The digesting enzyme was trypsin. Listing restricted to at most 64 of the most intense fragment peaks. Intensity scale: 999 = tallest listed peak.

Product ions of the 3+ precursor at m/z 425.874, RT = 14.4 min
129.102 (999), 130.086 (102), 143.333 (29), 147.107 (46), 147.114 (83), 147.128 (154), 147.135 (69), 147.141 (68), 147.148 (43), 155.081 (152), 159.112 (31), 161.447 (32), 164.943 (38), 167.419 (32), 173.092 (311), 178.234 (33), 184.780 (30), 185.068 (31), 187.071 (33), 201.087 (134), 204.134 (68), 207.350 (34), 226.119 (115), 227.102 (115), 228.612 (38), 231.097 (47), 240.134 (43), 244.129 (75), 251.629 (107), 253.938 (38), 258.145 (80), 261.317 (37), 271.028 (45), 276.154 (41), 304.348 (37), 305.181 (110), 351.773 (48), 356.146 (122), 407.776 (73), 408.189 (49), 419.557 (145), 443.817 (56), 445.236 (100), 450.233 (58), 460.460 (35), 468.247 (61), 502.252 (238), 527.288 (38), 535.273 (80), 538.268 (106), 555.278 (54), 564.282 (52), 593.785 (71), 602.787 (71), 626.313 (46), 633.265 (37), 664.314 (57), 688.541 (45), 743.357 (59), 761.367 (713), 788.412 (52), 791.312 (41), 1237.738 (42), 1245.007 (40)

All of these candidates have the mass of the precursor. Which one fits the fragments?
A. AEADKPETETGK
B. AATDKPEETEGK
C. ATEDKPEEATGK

The answer is A, AEADKPETETGK. Looking at matched b and y ions, we get 10 for A, 4 for B and 5 for C.

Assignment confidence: very high, 99%
Identified fragments: 129.102 y1-H2O; 761.367 y7; 173.092 a2; 201.087 b2; 305.181 y3; 538.268 y10++; 130.086 y1-NH3; 445.236 y8++; 147.114 y1; 535.273 y5; 244.129 a3; 593.785 y11-H2O++; 602.787 y11++; 204.134 y2; 743.357 y7-H2O; 664.314 y6